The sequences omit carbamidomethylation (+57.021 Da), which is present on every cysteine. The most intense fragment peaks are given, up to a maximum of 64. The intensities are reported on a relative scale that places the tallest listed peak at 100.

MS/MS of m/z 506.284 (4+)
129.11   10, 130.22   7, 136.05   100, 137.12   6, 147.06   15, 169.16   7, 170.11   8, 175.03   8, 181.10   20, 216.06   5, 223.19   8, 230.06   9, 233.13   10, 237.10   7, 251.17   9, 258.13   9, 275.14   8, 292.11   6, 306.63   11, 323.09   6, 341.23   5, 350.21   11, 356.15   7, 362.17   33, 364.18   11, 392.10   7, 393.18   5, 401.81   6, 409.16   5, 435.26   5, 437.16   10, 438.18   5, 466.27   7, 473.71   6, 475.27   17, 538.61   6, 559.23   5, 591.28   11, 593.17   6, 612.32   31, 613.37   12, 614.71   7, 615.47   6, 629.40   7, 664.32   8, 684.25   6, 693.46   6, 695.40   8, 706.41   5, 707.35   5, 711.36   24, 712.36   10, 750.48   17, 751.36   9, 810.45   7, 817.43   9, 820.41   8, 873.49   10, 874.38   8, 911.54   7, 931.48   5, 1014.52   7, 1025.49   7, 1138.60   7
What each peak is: 147.06: y1 +K, 275.14: y2 +Q, 362.17: y3 +S, 475.27: y4 +I, 612.32: y5 +H, 306.63: y5 2+, 711.36: y6 +V, 356.15: y6 2+, 810.45: y7 +V, 911.54: y8 +T, 1025.49: y9 +N, 1138.60: y10 +L, 292.11: b2 +YQ, 393.18: b3 +T, 129.11: y1-H2O, 258.13: y2-NH3, 693.46: y6-H2O, 136.05: Y immonium, 613.37: y5 isotope, 712.36: y6 isotope
Suggested sequence: YQTQLHLLNTVVHISQK
How sure: 0.99
Chemical formula: C91H148N26O26 | Theoretical neutral mass: 2021.1058 Da | Explained intensity: 49% | Bond coverage: 12 of 16 | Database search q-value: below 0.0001 | From protein: Putative GAF sensor protein (Tery_3971, Q10XM8) | Residues whose order the peaks leave open: Y1-Q2, Q4-L7

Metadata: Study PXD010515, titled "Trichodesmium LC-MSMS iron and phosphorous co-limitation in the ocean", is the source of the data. The sample under study is from Trichodesmium erythraeum IMS101. Sample conditions: strain: IMS101. Digest: trypsin. Spectra were acquired on Orbitrap Fusion. Low-resolution MS/MS; allow 0.5 m/z on fragment masses.